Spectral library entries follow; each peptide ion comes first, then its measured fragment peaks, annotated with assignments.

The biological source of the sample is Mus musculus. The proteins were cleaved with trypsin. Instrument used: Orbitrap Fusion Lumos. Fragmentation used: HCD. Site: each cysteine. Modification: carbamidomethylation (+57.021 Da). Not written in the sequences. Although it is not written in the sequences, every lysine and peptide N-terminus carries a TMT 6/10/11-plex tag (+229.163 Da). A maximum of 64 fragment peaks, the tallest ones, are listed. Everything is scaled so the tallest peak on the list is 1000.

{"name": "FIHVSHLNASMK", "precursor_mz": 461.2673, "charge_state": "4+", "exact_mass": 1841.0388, "masses": [120.081,136.076,167.093,171.076,175.119,178.203,179.093,183.149,195.076,195.088,197.103,225.098,230.170,245.181,248.181,253.093,263.192,275.150,293.077,301.207,308.187,314.194,324.167,346.203,349.244,350.146,374.260,376.198,376.276,377.239,384.244,389.251,389.719,393.228,394.711,402.255,404.193,407.245,447.313,452.771,466.769,475.774,490.323,507.316,518.292,521.292,537.323,547.308,565.318,582.345,589.337,594.348,599.387,608.361,617.361,627.381,636.355,665.386,726.450,731.448,795.471,813.482,827.498,828.501], "heights": [91,183,83,44,114,154,73,74,56,167,92,74,412,46,88,43,188,179,42,115,105,127,42,58,51,58,65,66,599,189,65,75,66,71,58,501,112,67,86,58,145,151,363,303,58,62,280,104,1000,65,61,202,52,124,67,323,469,90,226,43,120,225,184,227], "ion": ["immonium F","","","","","","","","","","","","tag ion","","","","","","","","","b3^2+","HVS internal","","a1","","","","y1","b1","","","","b8^3+","","","","b5^2+","","","b6-H2O^2+","b6^2+","b2","y2","","","","","","","b8^2+","y3","a3","","","b3","","y4","b4","","b5-H2O","b5","",""]}
Est. probability: 99%

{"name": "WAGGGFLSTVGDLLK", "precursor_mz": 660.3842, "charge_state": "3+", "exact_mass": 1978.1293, "masses": [120.081,136.075,154.123,157.133,171.076,171.149,173.128,175.119,178.200,178.206,182.190,196.169,201.123,213.196,230.170,245.181,248.181,262.187,263.191,263.202,272.124,286.139,295.274,323.269,330.180,347.212,376.275,389.215,404.730,416.249,442.322,451.266,474.331,475.345,487.285,489.359,504.334,506.774,536.304,601.329,602.443,630.353,642.462,658.309,658.350,717.470,756.484,774.491,777.422,803.461,805.418,807.551,873.557,890.506,895.599,918.501,983.651,987.522,997.669,1005.533,1061.636,1070.560,1088.570,1377.691], "heights": [251,49,67,56,36,104,64,55,331,141,33,46,43,32,745,126,78,31,1000,33,40,31,103,54,29,56,621,47,44,63,32,27,37,36,44,361,51,91,28,49,125,28,93,35,423,99,35,395,214,32,893,29,51,47,28,143,30,120,35,72,36,34,128,32], "ion": ["immonium F","","","","","","LS-CO internal","","","","","","LS internal","","tag ion","y2^2+","","","","","VGD internal","GDL internal","","","","","y1","","","b1","","","","","b2","y2","","","","b4","y3","a5","","","b5","y4","y5-H2O","y5","a6","","b6","","y6","a7","","b7","","b8-H2O","","b8","y8","","b9-H2O","b12"]}
Est. probability: 99%

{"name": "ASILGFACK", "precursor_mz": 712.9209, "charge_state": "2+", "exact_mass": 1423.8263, "masses": [120.081,136.076,159.092,173.149,175.119,178.198,178.204,188.159,230.161,230.170,239.114,245.181,248.180,263.192,273.212,301.207,315.259,343.254,372.281,376.276,377.239,388.239,400.276,433.297,442.323,444.321,471.313,472.316,473.328,490.322,501.324,515.358,536.307,542.349,543.353,572.379,580.365,599.371,600.374,607.343,614.407,615.411,629.381,637.386,642.401,671.429,685.463,734.440,811.433,812.436,815.460,819.500,831.493,890.539,914.528,924.516,925.520,997.568,1015.576,1125.635,1267.717,1268.719,1270.725,1271.722], "heights": [103,52,37,39,55,60,356,48,38,783,37,62,44,190,83,67,42,71,59,265,42,134,92,62,37,42,129,135,111,77,89,36,58,108,303,48,60,236,1000,52,44,51,78,60,40,80,422,125,83,132,72,42,127,44,104,39,71,41,97,49,71,118,112,159], "ion": ["immonium F","","","","","","","","","tag ion","","","","","a1","b1","","","","y1","","b2","","","","","","","a3","","b3","","y2","","","","","","","y3","b4","","","","","b5","","","y5","","","","","","","y6","","","","","","","",""]}
Est. probability: 99%

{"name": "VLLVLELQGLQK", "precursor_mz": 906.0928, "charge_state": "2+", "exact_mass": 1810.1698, "masses": [120.081,169.133,173.149,178.204,186.153,197.128,230.170,268.165,301.243,329.238,367.230,376.276,414.327,433.240,442.322,447.313,466.297,487.308,492.776,504.334,527.411,541.286,555.406,580.340,594.381,605.315,605.815,614.319,617.418,626.479,654.475,674.439,679.408,691.433,767.558,785.471,802.498,808.451,861.538,865.472,868.607,896.601,915.581,1009.684,1012.541,1026.614,1026.708,1044.623,1081.561,1099.571,1137.742,1157.707,1194.764,1209.620,1210.621,1227.630,1256.776,1307.850,1369.858,1482.943,1653.051,1654.046,1656.058,1657.053], "heights": [78,75,58,125,59,65,1000,118,336,664,79,457,77,111,792,143,61,72,54,309,119,54,960,83,74,55,83,52,127,81,867,487,68,600,419,139,288,124,62,121,52,673,396,258,84,54,54,340,68,67,143,460,148,56,79,188,310,54,198,199,82,96,102,140], "ion": ["","","","","","","tag ion","","a1","b1","","y1","a2","","b2","","","y2-NH3","","y2","a3","","b3","","","","","","y3","a4","b4","y4","","","b5","y5-NH3","y5","","","","a6","b6","y6","b7","","y7-H2O","","y7","","","b8","y8","b9","","","","y9","b10","y10","y11","","","",""]}
Est. probability: 99%